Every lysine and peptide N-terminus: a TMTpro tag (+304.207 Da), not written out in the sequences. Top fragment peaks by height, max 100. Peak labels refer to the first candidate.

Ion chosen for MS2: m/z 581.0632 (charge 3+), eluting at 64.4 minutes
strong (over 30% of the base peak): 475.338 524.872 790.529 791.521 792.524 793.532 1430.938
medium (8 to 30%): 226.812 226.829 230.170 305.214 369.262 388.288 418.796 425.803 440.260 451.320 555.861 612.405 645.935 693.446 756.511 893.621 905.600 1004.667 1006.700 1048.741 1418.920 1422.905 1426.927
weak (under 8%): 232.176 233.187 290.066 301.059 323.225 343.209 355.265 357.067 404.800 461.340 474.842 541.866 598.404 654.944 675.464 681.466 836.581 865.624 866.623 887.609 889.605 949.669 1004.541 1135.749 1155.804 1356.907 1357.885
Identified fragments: 451.320 is y1; 693.446 is y3; 905.600 is y5; 1004.667 is y6; 369.262 is b1^2; 836.581 is b2; 418.796 is b2^2; 949.669 is b3; 475.338 is b3^2; 1048.741 is b4; 524.872 is b4^2; 645.935 is b6^2; 305.214 is whole tag
Matches:
1) KVLVIEK (0.95)
Mods: only the fixed ones | Theoretical neutral mass: 1740.1695 Da | Precursor error: -1.0 ppm | Bonds covered: 5 of 6 | Precursor neutral mass: 1740.168 Da | Residues whose order the peaks leave open: I5-E6

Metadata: Proteolysis: trypsin. Which instrument? Orbitrap Fusion Lumos.